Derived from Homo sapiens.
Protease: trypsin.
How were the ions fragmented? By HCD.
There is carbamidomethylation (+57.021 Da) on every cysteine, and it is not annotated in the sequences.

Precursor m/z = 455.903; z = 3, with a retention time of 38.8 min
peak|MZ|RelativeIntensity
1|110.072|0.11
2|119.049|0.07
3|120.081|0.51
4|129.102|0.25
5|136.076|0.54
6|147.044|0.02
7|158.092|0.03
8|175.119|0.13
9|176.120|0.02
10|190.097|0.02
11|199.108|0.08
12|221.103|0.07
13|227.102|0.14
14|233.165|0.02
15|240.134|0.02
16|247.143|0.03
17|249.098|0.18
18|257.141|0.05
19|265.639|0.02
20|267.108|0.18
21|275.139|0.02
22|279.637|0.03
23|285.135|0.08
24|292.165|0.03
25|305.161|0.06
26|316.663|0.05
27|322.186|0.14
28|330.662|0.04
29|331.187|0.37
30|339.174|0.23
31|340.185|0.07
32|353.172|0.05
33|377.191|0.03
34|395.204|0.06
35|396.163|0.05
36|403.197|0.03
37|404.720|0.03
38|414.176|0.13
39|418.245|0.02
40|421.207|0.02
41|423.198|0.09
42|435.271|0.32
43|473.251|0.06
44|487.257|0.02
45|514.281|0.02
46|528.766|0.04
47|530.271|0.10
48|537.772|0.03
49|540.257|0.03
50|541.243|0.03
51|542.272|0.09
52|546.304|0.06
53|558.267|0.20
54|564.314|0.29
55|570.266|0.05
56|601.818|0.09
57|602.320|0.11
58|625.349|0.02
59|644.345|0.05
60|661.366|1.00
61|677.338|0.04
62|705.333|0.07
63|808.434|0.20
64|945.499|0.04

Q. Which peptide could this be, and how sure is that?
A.
1. YKEHFPEIFR, probability 99%

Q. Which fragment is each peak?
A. 110.072: Imm-H, 120.081: Imm-F, 136.076: Imm-Y, 158.092: y1-NH3, 175.119: y1, 176.120: y1 13C, 199.108: int PE-CO, 227.102: int PE, 249.098: int EH-H2O, 257.141: int HF-CO, 267.108: int EH, 275.139: b2-NH3, 279.637: b4²⁺, 285.135: int HF, 292.165: b2, 305.161: y2-NH3, 322.186: y2, 331.187: y5²⁺, 340.185: int PEI, 353.172: b5²⁺, 377.191: int KEH-H2O, 395.204: int KEH, 396.163: int EHF-H2O, 403.197: b3-H2O, 404.720: y6²⁺, 414.176: int EHF, 418.245: y3-NH3, 421.207: b3, 435.271: y3, 473.251: y7²⁺, 487.257: int FPEI, 528.766: y8-H2O²⁺, 530.271: a4, 537.772: y8²⁺, 540.257: b4-H2O, 541.243: b4-NH3, 542.272: int KEHF, 546.304: y4-H2O, 558.267: b4, 564.314: y4, 601.818: y9²⁺, 602.320: y9²⁺ 13C, 644.345: y5-NH3, 661.366: y5, 677.338: a5, 705.333: b5, 808.434: y6, 945.499: y7

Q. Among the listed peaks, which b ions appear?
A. b2, b3, b4 and b5.